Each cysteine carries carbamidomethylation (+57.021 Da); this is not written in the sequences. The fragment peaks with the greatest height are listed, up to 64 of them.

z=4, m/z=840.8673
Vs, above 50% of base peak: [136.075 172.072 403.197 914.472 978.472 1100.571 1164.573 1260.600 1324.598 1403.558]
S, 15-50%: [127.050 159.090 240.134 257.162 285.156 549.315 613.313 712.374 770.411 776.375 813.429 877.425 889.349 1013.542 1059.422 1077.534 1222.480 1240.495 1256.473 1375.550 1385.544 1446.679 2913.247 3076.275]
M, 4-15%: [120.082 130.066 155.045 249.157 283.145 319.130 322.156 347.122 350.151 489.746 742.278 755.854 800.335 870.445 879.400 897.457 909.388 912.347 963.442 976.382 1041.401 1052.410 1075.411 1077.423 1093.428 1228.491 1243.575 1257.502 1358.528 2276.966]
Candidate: GNLYFDCTLHDSTYYWCSVTTYYM[Oxidation]KR (confidence 90%)
Calculated monoisotopic mass: 3359.4362 Da
Mass error: +1.2 ppm
Bond coverage: 12 of 25
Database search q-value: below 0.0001
Measured neutral mass: 3359.440 Da
Explained peaks: 978.47: y7, 914.47: y7-CH4SO, 1100.57: y9-CH4SO, 1164.57: y9, 172.07: b2, 1324.60: y10, 1260.60: y10-CH4SO, 136.08: Imm-Y, 159.09: Imm-W, 813.43: y6-CH4SO, 877.43: y6, 285.16: b3, 2913.25: y22, 1077.53: y8, 776.38: y5, 712.37: y5-CH4SO, 1013.54: y8-CH4SO, 549.32: y4-CH4SO, 3076.28: y23, 613.31: y4, 1446.68: y11-CH4SO, 257.16: a3, 155.05: b2-NH3, 755.85: y11^2, 322.16: internal-YW-CO, 2276.97: y17, 350.15: internal-YW, 489.75: y7^2, 120.08: Imm-F

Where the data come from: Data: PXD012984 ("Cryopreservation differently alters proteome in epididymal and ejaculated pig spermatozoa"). Taxonomy: Sus scrofa domesticus. The sample: material: spermatozoa. Digest: trypsin. The measurements were made on TripleTOF 5600.